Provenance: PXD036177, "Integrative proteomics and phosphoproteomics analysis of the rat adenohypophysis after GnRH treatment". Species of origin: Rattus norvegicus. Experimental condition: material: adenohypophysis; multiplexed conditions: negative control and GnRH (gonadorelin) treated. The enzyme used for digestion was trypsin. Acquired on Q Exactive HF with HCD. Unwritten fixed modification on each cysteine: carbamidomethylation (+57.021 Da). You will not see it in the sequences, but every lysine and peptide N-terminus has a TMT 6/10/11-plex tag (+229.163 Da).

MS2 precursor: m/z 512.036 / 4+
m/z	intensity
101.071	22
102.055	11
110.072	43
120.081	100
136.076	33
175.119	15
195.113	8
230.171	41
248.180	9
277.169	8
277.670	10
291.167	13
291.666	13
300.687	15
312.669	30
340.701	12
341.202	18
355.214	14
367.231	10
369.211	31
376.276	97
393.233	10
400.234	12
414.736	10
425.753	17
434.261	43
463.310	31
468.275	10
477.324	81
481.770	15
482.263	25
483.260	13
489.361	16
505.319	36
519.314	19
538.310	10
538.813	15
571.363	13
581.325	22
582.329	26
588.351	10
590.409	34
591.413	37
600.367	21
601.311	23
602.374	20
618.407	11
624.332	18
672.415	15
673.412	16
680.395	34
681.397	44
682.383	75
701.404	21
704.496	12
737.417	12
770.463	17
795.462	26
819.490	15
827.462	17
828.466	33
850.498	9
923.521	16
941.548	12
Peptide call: AYHLVCLDPELEK, 0.90
Molecular formula: C87[13C]8H151N19[15N]2O26S
Explained intensity: 22%
Bond coverage: 4 of 12
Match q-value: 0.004
Order not fixed by the main ion series: A1-D8, P9-E10
Fragment annotation: 102.055 imm. E | 110.072 imm. H | 136.076 imm. Y | 230.171 tag ion | 376.276 y1 | 505.319 y2 | 601.311 b8²⁺ | 618.407 y3 | 795.462 b5-H2O | 827.462 y5-NH3